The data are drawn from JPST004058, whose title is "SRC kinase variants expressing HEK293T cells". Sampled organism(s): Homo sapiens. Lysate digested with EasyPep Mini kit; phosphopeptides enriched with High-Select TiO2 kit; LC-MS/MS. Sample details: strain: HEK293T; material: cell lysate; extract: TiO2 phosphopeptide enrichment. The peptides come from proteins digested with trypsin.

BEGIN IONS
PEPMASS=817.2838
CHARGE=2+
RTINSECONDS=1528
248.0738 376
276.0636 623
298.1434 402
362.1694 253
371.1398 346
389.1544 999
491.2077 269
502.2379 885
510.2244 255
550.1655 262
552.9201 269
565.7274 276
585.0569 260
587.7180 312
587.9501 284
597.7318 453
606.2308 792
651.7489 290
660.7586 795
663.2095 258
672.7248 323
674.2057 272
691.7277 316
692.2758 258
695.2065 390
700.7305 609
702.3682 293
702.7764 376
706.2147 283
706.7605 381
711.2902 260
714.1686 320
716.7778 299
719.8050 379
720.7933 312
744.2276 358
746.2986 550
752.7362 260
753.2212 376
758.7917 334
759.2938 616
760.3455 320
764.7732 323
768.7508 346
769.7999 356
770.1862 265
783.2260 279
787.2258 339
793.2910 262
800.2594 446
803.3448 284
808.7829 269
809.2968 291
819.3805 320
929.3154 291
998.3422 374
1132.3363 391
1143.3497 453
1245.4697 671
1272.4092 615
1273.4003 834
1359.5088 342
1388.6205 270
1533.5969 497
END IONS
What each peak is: 362.1694 (y4), 491.2077 (y5 +E), 606.2308 (y6 +D), 1132.3363 (y10), 276.0636 (b2 +DC(+57.02)), 389.1544 (b3 +L), 502.2379 (b4 +I), 746.2986 (b6 +ED), 1143.3497 (b9 +S(+79.97)DD), 1272.4092 (b10 +E), 371.1398 (b3-H2O), 1245.4697 (b11-H3PO4), 248.0738 (a2), 808.7829 (p-NH3++)
ID: DC(+57.02)LIEDS(+79.97)DDEAGQS, secure
Modified residues: carbamidomethylation on C2 and phosphorylation on S7 | Elemental formula: C59H93N16O34PS | Precursor error: +2.0 ppm | Explained intensity: 30% | Measured neutral mass: 1632.553 Da | Residues whose order the peaks leave open: D1-C2, E5-D6, S7-D8, A11-S14